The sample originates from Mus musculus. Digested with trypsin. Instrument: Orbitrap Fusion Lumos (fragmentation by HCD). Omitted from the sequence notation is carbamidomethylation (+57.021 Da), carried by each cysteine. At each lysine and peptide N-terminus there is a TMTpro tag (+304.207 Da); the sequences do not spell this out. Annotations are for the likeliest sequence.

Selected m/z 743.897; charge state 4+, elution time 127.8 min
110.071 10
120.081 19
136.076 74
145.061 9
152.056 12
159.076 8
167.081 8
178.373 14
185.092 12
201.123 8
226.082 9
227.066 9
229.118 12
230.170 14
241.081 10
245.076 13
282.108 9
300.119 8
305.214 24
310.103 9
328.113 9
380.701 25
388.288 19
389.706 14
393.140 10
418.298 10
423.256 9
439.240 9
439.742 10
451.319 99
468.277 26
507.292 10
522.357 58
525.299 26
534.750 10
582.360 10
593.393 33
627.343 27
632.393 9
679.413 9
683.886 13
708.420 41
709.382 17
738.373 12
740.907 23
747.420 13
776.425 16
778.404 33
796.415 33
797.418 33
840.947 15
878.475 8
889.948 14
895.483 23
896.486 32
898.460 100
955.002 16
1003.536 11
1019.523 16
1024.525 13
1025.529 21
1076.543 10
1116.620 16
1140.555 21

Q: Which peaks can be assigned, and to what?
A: y1 +K = 451.319, y2 +A = 522.357, y3 +A = 593.393, y4 +D = 708.420, y6++ +NL = 468.277, b1 +L = 418.298, b3 +VD = 632.393, b4 +D = 747.420, b6 +QQ = 1003.536, b7 +L = 1116.620, b8++ +H = 627.343, b9++ +L = 683.886, b10++ +N = 740.907, b11++ +A = 776.425, b12++ +E = 840.947, b13++ +D = 898.460, b14++ +I = 955.002, b15++ +E = 1019.523, b16++ +N = 1076.543, y11-NH3++ = 738.373, b13-NH3++ = 889.948, internal-DI-CO = 201.123, internal-ED-H2O = 227.066, internal-DI = 229.118, internal-ED = 245.076, immonium H = 110.071, whole tag = 305.214

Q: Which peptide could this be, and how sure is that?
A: LVDDQQLHLNAEDIENLDAAK
Assignment confidence: confident
Alternatives: none close